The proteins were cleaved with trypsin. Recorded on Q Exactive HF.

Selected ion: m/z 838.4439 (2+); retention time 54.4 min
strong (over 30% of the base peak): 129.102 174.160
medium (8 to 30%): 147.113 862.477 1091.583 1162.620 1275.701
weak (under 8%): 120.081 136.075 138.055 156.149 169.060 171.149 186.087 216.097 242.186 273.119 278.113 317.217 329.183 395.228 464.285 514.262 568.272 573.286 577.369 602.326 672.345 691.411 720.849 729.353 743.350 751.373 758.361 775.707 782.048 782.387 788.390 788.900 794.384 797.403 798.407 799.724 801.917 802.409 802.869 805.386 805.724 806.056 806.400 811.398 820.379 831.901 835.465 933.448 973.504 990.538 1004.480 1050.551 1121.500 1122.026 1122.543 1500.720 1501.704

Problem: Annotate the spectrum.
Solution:
147.113: y1
317.217: y3
464.285: y4
577.369: y5
691.411: y6
862.477: y8
990.538: y9
1091.583: y10
1162.620: y11
1275.701: y12
186.087: b2
273.119: b3
514.262: b5
129.102: y1-H2O
242.186: y2-H2O
973.504: y9-NH3
169.060: b2-NH3
568.272: b6-NH3
329.183: int(SQL)
120.081: imm F

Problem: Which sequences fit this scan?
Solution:
1. GQSQLATQGNNLFGIK, high

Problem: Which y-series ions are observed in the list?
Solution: y1, y3, y4, y5, y6, y8, y9, y10, y11 and y12.

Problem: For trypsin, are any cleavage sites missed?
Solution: Zero.

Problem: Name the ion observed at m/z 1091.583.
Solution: What appears at m/z 1091.583 is y10, namely the last 10 residues (TQGNNLFGIK), charge 1+.